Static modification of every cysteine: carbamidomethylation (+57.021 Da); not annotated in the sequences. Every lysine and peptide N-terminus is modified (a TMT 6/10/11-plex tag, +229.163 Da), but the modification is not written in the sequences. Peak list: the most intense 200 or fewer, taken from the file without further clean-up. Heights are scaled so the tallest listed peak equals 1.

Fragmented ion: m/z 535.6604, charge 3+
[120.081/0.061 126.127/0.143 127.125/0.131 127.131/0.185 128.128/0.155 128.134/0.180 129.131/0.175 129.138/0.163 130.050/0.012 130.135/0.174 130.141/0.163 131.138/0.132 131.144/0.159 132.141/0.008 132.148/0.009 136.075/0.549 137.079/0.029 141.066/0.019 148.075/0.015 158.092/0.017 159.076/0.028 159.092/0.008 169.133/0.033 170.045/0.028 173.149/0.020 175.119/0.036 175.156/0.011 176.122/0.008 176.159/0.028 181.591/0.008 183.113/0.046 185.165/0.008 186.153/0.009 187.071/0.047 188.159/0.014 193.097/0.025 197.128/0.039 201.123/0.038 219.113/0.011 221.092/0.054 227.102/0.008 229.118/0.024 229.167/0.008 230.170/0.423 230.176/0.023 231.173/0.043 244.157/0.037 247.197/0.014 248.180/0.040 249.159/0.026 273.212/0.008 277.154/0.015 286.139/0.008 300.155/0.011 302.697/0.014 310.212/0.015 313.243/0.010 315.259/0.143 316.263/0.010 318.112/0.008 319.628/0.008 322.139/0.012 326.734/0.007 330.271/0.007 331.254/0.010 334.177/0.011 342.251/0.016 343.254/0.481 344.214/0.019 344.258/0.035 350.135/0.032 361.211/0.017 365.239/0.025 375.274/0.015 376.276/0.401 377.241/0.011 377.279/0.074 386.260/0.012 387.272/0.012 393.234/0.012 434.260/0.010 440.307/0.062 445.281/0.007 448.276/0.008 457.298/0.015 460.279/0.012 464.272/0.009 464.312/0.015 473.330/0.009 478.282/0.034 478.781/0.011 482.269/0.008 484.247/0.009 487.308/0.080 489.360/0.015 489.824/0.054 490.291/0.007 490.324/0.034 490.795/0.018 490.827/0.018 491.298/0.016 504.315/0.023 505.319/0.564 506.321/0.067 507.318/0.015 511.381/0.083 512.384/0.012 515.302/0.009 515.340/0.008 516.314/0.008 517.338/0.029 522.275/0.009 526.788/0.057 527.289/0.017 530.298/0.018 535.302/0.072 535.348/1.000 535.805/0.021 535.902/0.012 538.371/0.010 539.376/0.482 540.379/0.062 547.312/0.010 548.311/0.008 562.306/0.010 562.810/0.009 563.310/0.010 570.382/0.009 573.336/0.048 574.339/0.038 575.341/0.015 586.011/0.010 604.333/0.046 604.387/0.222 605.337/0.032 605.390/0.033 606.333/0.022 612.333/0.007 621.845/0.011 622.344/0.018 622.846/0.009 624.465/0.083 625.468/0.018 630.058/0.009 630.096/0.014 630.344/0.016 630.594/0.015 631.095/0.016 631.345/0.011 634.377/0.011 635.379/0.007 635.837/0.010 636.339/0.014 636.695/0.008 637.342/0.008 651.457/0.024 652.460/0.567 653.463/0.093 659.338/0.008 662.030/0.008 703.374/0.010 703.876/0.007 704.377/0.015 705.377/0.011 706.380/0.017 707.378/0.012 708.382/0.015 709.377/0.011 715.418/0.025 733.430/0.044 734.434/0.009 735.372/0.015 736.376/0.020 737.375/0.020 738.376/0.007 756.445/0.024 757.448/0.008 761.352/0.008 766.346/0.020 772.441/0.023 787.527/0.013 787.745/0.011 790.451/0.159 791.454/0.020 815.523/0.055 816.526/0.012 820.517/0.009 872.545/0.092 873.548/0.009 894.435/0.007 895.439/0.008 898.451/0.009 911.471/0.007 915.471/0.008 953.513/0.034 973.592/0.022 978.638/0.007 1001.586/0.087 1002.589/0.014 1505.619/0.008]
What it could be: {"IPVLYGEVEK": "99%"}
Modifications: only the fixed ones; Elemental formula: C70[13C]8H127N13[15N]2O20; Precursor error: +0.2 ppm; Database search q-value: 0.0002; Measured neutral mass: 1603.959 Da
Peaks accounted for: 652.460 (b4), 505.319 (y2), 136.075 (Imm-Y), 539.376 (b3), 343.254 (b1), 230.170 (whole tag), 376.276 (y1), 604.387 (y3), 127.131 (reporter ion), 128.134 (reporter ion), 129.131 (reporter ion), 130.135 (reporter ion), 130.141 (reporter ion), 129.138 (reporter ion), 131.144 (reporter ion), 790.451 (y5), 128.128 (reporter ion), 126.127 (reporter ion), 315.259 (a1), 131.138 (reporter ion), 127.125 (reporter ion), 653.463 (b4 M+1), 872.545 (b6), 1001.586 (b7), 624.465 (a4), 511.381 (a3), 487.308 (y2-H2O), 377.279 (y1 M+1), 506.321 (y2 M+1), 540.379 (b3 M+1), 440.307 (b2), 815.523 (b5), 221.092 (int. YG), 187.071 (int. GE), 733.430 (y4), 231.173 (whole tag M+1), 197.128 (int. PV), 201.123 (int. EV-CO), 244.157 (y2-H2O 2+), 344.258 (b1 M+1), 953.513 (y6), 169.133 (int. PV-CO), 605.390 (y3 M+1), 350.135 (int. YGE), 137.079 (Imm-Y M+1), 159.076 (int. GE-CO), 249.159 (int. LY-CO), 193.097 (int. YG-CO), 715.418 (y4-H2O), 229.118 (int. EV), 772.441 (y5-H2O), 973.592 (a7), 791.454 (y5 M+1), 530.298 (int. PVLYG), 625.468 (a4 M+1), 310.212 (int. PVL), 277.154 (int. LY), 302.697 (y3 2+), 1002.589 (b7 M+1), 787.527 (a5), 816.526 (b5 M+1), 512.384 (a3 M+1), 334.177 (int. LYG), 316.263 (a1 M+1), 873.548 (b6 M+1), 132.148 (reporter ion M+1), 734.434 (y4 M+1), 286.139 (int. GEV), 659.338 (int. PVLYGE), 132.141 (reporter ion M+1)

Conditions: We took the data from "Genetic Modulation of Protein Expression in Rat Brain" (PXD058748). The sample comes from Rattus norvegicus. Recorded for this sample: material: whole brain. Digestion was done with trypsin. Instrument: Orbitrap Fusion; fragmentation: HCD.